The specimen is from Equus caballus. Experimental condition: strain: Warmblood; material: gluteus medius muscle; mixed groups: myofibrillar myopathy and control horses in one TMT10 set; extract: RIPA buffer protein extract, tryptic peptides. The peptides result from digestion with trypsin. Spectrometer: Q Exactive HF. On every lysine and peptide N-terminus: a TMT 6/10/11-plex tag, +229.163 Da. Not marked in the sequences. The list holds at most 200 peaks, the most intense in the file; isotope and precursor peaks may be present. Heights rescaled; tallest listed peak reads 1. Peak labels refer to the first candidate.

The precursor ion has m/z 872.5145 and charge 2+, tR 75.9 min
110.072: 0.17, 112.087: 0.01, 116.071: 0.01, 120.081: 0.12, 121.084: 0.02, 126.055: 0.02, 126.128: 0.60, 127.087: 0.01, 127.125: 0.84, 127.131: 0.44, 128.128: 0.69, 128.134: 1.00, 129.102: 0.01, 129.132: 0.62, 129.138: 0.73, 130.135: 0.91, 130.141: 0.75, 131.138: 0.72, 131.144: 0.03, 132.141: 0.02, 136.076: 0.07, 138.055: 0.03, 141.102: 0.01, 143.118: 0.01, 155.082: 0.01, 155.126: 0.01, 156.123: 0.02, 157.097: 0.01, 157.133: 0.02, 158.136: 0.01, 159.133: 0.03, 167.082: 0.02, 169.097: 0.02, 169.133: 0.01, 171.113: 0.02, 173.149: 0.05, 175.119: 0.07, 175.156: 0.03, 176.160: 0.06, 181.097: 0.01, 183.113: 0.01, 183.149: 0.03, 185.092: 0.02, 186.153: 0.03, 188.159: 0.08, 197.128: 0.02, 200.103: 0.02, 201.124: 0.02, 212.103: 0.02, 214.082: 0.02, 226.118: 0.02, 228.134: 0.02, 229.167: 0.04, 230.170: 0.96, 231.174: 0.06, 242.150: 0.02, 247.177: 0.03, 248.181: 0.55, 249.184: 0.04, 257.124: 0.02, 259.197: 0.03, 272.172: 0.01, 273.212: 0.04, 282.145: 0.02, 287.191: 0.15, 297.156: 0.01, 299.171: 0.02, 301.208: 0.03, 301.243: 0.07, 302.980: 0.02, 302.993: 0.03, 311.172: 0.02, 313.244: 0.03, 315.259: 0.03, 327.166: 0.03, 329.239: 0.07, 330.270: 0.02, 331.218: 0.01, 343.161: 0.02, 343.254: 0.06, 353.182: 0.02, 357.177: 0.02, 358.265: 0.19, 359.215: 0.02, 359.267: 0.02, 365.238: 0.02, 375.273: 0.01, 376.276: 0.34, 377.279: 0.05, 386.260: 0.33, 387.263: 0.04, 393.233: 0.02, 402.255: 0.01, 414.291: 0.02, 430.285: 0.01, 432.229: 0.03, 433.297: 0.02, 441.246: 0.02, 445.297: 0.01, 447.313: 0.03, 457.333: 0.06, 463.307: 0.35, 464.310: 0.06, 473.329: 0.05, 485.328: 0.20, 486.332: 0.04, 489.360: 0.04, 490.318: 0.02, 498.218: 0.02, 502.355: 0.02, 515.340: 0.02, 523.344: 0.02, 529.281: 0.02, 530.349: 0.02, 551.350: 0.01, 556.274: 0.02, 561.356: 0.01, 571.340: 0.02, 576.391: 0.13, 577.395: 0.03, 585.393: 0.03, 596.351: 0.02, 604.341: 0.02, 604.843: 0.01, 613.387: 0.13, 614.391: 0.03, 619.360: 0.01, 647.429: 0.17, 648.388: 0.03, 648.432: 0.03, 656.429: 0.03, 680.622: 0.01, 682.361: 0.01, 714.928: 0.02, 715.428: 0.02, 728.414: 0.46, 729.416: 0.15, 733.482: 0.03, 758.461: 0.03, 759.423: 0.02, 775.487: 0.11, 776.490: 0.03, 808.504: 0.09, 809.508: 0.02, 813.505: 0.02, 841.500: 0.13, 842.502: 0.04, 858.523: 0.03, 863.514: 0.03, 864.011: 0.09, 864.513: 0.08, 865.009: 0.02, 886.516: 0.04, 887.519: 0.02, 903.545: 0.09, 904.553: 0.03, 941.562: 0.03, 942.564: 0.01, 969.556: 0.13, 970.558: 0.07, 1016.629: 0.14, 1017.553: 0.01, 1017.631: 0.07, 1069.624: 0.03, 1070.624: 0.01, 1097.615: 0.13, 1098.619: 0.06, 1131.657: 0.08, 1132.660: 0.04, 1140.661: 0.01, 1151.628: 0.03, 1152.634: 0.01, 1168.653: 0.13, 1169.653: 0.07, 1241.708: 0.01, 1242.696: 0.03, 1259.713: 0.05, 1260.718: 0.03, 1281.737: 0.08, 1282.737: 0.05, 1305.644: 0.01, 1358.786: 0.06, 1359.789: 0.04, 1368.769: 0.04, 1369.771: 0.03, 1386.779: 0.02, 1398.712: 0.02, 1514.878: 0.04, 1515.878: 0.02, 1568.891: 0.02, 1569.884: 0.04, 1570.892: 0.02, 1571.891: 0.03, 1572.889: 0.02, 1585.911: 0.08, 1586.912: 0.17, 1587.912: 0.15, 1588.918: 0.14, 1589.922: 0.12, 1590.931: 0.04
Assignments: y1 (376.276), y2 (463.307), y3 (576.391), y4 (647.429), y5 (775.487), y6 (903.545), y7 (1016.629), y8 (1131.657), y9 (1259.713), y10 (1358.786), b1 (287.191), b2 (386.260), b3 (485.328), b4 (613.387), b5 (728.414), b6 (841.500), b7 (969.556), b8 (1097.615), b9 (1168.653), b10 (1281.737), b11 (1368.769), y2-H2O (445.297), y5-NH3 (758.461), y6-NH3 (886.516), y9-H2O (1241.708), y9-NH3 (1242.696), b9-NH3 (1151.628), a1 (259.197), a2 (358.265), a3 (457.333), a4 (585.393), a6 (813.505), a7 (941.562), a8 (1069.624), a9 (1140.661), precursor-H2O 2+ (863.514), precursor-NH3 2+ (864.011), int. IS-H2O (183.113), int. QA (200.103), int. IS (201.124), int. VQ (228.134), int. LQ (242.150), int. QQ (257.124), int. VQD (343.161), int. QDL (357.177), int. LQQA (441.246), whole tag (230.170), reporter (126.128), reporter (127.125), reporter (127.131), reporter (128.128), reporter (128.134), reporter (129.132), reporter (129.138), reporter (130.135), reporter (130.141), reporter (131.138), reporter (131.144), reporter isotope (132.141), whole tag isotope (231.174), a2 isotope (359.267), y1 isotope (377.279), b2 isotope (387.263), y2 isotope (464.310), b3 isotope (486.332), y3 isotope (577.395), b4 isotope (614.391), y4 isotope (648.432), b5 isotope (729.416), y5 isotope (776.490), b6 isotope (842.502), precursor-NH3 2+ isotope (864.513), precursor-NH3 2+ 2nd isotope (865.009), y6-NH3 isotope (887.519), y6 isotope (904.553), a7 isotope (942.564), b7 isotope (970.558), y7 isotope (1017.631), a8 isotope (1070.624), b8 isotope (1098.619), y8 isotope (1132.660), b9-NH3 isotope (1152.634), b9 isotope (1169.653), y9 isotope (1260.718), b10 isotope (1282.737), y10 isotope (1359.789), b11 isotope (1369.771)
Match: GVVQDLQQAISK (near certain, 99%)
Formula: C71[13C]8H136N18[15N]2O23
Calculated mass: 1743.0296 Da
Bonds covered: 11 of 11
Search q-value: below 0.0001
Organism: Equus caballus
Measured neutral mass: 1743.014 Da
Order not fixed by the main ion series: none